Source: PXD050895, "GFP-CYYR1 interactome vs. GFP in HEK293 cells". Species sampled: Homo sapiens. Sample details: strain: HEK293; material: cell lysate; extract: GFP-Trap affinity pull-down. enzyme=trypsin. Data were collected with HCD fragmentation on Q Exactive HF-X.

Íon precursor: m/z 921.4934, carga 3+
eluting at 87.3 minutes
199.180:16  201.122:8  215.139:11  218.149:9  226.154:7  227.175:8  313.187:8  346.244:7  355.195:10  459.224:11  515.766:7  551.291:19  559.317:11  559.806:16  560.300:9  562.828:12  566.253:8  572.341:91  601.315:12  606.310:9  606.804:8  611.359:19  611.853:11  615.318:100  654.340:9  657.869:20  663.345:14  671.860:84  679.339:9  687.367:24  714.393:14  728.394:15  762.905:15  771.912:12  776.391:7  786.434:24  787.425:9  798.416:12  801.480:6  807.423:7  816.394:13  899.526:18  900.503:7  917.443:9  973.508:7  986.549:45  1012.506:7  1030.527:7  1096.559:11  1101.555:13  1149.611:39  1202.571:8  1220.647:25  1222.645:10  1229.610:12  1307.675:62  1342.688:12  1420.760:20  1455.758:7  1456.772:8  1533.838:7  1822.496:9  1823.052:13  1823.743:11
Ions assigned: 615.32 b(11)(2+); 572.34 y(5); 671.86 b(12)(2+); 1307.68 y(12); 986.55 y(9); 1149.61 y(10); 1220.65 y(11); 786.43 y(7); 687.37 y(6); 1420.76 y(13); 551.29 b(10)(2+); 899.53 y(8); 199.18 int LI-CO; 762.91 b(14)-H2O(2+); 728.39 b(13)(2+); 663.35 b(12)-NH3(2+); 1101.56 b(10); 816.39 b(7); 1342.69 b(12); 771.91 b(14)(2+); 1229.61 b(11); 798.42 b(15)-H2O(2+); 215.14 int TL; 459.22 b(8)(2+); 355.20 int PEK; 654.34 y(12)(2+); 218.15 y(2); 679.34 b(6); 606.31 b(11)-H2O(2+); 917.44 b(8); 313.19 int LAQ; 201.12 y(2)-NH3; 227.18 int LI; 566.25 b(5); 606.80 b(11)-NH3(2+); 226.15 int PK; 1030.53 b(9); 1533.84 y(14); 807.42 b(15)(2+); 515.77 b(9)(2+); 346.24 y(3); 1012.51 b(9)-H2O
Hits: {"(-17.03)-QNPKDIHTLAQLISAYSLVDPEKAK": 0.99}
PTMs: cyclisation to pyroglutamate on the N-terminus
Matched intensity: 78%
Backbone bonds with an ion: 18 of 24
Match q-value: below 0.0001
Source protein: Signal recognition particle subunit SRP72 (SRP72, O76094)
Location: 476-500
Organism: Homo sapiens